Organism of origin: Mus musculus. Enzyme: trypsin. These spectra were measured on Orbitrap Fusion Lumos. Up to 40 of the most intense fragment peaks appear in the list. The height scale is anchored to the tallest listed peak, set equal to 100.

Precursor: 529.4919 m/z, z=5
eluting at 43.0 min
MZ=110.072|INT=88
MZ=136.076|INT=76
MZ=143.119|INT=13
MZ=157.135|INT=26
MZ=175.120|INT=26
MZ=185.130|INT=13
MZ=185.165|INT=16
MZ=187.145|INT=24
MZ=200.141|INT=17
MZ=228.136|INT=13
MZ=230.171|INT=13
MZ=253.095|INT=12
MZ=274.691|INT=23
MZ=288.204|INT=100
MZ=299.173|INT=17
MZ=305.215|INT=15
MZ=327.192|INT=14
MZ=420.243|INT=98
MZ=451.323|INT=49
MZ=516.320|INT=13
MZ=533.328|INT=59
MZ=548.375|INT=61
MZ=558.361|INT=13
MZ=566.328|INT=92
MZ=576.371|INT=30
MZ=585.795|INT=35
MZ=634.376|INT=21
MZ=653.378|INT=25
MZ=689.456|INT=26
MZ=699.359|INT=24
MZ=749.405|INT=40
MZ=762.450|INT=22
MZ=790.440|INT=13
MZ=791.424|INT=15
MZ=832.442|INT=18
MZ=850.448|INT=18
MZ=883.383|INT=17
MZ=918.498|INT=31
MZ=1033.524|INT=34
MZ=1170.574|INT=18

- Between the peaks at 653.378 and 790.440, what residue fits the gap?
  For a gap of 137.062, the match is histidine (H), with residue mass 137.059.

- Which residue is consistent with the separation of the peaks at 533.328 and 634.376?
  The step is 101.048; threonine (T) has residue mass 101.048 and matches it.

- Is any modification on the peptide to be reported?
  Yes. On the peptide: a TMTpro tag on the N-terminus.

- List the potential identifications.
  [+304.2071]-DITDTLVAINIHDGAHHLDLR [very strong, 99%]

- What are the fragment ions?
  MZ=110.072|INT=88 Imm-H
MZ=136.076|INT=76 ?
MZ=143.119|INT=13 ?
MZ=157.135|INT=26 int(AI-CO)
MZ=175.120|INT=26 y1+
MZ=185.130|INT=13 int(AI)
MZ=185.165|INT=16 ?
MZ=187.145|INT=24 ?
MZ=200.141|INT=17 int(IN-CO)
MZ=228.136|INT=13 int(IN)
MZ=230.171|INT=13 ?
MZ=253.095|INT=12 int(HD)
MZ=274.691|INT=23 ?
MZ=288.204|INT=100 y2+
MZ=299.173|INT=17 int(AIN)
MZ=305.215|INT=15 whole tag
MZ=327.192|INT=14 y5++
MZ=420.243|INT=98 b1+
MZ=451.323|INT=49 ?
MZ=516.320|INT=13 y4+
MZ=533.328|INT=59 b2+
MZ=548.375|INT=61 ?
MZ=558.361|INT=13 ?
MZ=566.328|INT=92 ?
MZ=576.371|INT=30 ?
MZ=585.795|INT=35 y10++
MZ=634.376|INT=21 b3+
MZ=653.378|INT=25 y5+
MZ=689.456|INT=26 ?
MZ=699.359|INT=24 y12++
MZ=749.405|INT=40 b4+
MZ=762.450|INT=22 ?
MZ=790.440|INT=13 y6+
MZ=791.424|INT=15 y14++
MZ=832.442|INT=18 b5-H2O+
MZ=850.448|INT=18 b5+
MZ=883.383|INT=17 ?
MZ=918.498|INT=31 y8+
MZ=1033.524|INT=34 y9+
MZ=1170.574|INT=18 y10+

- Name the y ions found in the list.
  y1, y2, y4, y5, y6, y8, y9, y10, y12 and y14.

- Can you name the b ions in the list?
  b1, b2, b3, b4 and b5.